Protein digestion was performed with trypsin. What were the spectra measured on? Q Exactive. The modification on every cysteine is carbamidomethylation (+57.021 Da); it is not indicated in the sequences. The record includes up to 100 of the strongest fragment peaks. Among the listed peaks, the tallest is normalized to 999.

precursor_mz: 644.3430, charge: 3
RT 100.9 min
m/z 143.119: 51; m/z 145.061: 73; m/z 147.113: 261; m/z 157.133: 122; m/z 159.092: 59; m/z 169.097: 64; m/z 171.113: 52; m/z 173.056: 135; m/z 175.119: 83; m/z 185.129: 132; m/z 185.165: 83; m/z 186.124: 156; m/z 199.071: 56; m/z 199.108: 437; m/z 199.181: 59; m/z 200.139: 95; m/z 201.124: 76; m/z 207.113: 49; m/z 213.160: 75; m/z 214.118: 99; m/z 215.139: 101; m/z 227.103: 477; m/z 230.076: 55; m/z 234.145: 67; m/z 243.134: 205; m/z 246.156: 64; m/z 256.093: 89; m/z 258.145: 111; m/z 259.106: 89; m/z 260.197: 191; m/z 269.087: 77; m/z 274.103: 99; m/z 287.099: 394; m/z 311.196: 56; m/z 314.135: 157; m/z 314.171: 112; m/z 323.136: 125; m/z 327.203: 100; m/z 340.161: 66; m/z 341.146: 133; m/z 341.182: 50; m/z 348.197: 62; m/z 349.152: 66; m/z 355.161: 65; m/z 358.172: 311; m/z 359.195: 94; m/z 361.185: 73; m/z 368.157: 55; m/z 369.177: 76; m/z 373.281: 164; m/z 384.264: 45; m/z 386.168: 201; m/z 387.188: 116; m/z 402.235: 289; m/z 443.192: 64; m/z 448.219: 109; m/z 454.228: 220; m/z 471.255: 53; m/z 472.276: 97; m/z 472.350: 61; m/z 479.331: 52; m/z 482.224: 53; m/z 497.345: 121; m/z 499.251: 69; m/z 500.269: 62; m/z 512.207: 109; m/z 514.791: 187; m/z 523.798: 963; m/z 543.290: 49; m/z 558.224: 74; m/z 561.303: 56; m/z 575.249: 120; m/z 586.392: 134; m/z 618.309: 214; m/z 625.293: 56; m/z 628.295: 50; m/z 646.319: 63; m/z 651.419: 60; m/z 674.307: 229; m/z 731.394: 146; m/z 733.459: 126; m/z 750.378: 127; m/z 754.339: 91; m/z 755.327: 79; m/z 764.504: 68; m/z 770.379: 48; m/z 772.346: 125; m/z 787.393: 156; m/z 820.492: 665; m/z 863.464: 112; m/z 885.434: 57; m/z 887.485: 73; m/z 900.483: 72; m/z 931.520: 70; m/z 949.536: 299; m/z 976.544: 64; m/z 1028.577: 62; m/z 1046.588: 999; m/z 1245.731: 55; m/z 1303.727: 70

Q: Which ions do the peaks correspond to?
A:
143.119,int(GL-CO)
145.061,a2
147.113,y1
171.113,int(GL)
173.056,b2
185.165,int(VL-CO)
186.124,int(NV-CO)
199.108,int(PE-CO)
213.160,int(VL)
214.118,int(NV)
215.139,int(LE-CO)
227.103,int(PE)
230.076,int(DN)
243.134,int(LE)
256.093,int(ESG-H2O)
258.145,int(SGL)
259.106,a3
260.197,y2
269.087,b3-H2O
274.103,int(ESG)
287.099,b3
314.135,int(PES)
327.203,int(NVL)
349.152,int(SFN)
358.172,a4
361.185,int(FNV)
368.157,b4-H2O
373.281,y3
386.168,b4
387.188,int(LESG)
402.235,y7-NH3^2
448.219,int(SFNV)
471.255,a5
472.350,y4
482.224,b5-NH3
499.251,b5
514.791,y9-H2O^2
523.798,y9^2
575.249,int(PESFN)
586.392,y5
628.295,b6
733.459,y6
754.339,b8-H2O
755.327,b8-NH3
772.346,b8
820.492,y7
885.434,b9
931.520,y8-H2O
949.536,y8
1028.577,y9-H2O
1046.588,y9
1303.727,y12

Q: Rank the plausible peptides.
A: GDNVLESGLPESFNVLLK [99%]